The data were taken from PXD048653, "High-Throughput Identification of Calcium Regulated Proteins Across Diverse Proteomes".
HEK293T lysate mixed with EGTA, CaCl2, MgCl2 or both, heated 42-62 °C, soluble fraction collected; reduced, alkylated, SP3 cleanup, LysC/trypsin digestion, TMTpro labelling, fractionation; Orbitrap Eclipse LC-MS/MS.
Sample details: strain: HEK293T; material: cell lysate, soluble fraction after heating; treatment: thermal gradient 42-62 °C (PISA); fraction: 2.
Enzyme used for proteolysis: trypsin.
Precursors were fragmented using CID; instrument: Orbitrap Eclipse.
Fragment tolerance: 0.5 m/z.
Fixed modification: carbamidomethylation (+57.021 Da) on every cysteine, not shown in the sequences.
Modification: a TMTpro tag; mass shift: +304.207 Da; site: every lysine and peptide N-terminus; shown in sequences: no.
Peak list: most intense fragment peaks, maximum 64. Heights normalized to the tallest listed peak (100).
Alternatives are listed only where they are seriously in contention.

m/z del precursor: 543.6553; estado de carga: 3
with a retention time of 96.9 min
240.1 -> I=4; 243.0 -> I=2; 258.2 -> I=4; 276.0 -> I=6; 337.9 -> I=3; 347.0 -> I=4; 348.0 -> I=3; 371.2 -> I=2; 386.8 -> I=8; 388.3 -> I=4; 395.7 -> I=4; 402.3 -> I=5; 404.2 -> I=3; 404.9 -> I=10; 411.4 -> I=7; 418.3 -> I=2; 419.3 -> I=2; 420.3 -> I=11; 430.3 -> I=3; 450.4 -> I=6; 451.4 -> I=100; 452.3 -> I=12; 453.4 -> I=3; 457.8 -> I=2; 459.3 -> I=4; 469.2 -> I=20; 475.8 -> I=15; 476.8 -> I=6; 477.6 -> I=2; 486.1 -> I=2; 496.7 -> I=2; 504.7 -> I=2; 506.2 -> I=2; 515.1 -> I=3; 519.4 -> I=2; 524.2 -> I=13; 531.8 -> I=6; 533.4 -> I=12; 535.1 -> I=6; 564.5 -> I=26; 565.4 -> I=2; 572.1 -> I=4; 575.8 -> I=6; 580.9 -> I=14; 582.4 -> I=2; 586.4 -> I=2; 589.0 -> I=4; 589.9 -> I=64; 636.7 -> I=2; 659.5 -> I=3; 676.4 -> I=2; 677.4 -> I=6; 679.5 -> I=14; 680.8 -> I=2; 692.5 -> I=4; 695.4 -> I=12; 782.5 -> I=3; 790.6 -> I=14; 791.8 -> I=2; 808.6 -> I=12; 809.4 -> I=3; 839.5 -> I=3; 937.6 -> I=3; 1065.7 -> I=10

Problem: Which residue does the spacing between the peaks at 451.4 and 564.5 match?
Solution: Subtraction gives 113.1, which matches the residue mass of leucine or isoleucine (L/I) (113.1).

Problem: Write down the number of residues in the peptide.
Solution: It contains 8 residues.

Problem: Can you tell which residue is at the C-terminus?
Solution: K, that is, lysine.

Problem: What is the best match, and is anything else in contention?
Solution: FENLQELK
Match confidence: 95%

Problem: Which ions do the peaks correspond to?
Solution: 404.9 = b4²⁺ | 411.4 = y4²⁺ | 451.4 = y1 | 469.2 = b5²⁺ | 533.4 = b6²⁺ | 564.5 = y2 | 565.4 = y2 13C | 695.4 = b3 | 790.6 = b4-H2O | 808.6 = b4 | 809.4 = b4 13C | 1065.7 = b6

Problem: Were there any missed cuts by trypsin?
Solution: None present.

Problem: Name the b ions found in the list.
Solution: b3, b4, b5 and b6.